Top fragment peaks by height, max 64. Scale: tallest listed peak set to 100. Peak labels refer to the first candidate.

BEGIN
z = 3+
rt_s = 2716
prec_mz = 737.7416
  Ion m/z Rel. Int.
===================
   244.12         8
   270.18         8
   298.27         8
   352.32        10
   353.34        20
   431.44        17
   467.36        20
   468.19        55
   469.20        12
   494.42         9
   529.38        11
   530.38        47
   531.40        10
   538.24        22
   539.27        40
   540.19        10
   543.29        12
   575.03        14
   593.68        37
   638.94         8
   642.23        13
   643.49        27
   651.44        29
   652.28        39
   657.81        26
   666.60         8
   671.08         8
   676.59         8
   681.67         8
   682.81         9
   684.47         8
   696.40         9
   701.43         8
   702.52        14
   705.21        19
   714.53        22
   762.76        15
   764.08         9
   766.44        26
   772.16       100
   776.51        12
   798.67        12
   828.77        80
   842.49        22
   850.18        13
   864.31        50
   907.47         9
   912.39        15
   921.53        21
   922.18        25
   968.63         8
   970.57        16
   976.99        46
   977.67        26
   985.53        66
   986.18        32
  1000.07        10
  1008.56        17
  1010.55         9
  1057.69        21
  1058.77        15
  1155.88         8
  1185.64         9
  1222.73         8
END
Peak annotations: b3-H2O 352.32; y3 431.44; b4-H2O 467.36; y9++ 529.38; y4 530.38; y4 isotope 531.40; b5-NH3 539.27; b5-NH3 isotope 540.19; y10++ 593.68; y5 643.49; b6-H2O 651.44; y11++ or y17+++ 657.81; b12-H2O++ 676.59; y6 714.53; b7-H2O 766.44; y13++ 772.16; y14++ 828.77; y7 842.49; y15++ 864.31; y16++ 921.53; y8 970.57; y17++ 985.53; b9-H2O 1008.56; y9 1057.69; y9 isotope 1058.77; y10 1185.64
Assignment: QIQDAIDLEKSQQALVQKR [confident]
PTMs: none | Formula: C94H163N29O32 | Calculated mass: 2210.2019 Da | Precursor error: +0.5 ppm | Backbone bonds with an ion: 13 of 18 | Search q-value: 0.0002 | Neutral mass: 2210.203 Da

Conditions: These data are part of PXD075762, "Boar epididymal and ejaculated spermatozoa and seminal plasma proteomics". In terms of species, the sample is from Sus scrofa domesticus. Sample conditions: strain: Pietrain; material: epididymal spermatozoa; health: mature fertile; fraction: gel band 15; extract: SDS extraction, SDS-PAGE in-gel tryptic digest. For digestion, trypsin was used. Measured on LTQ Orbitrap Velos (CID). Fragment m/z values are accurate only to about 0.5.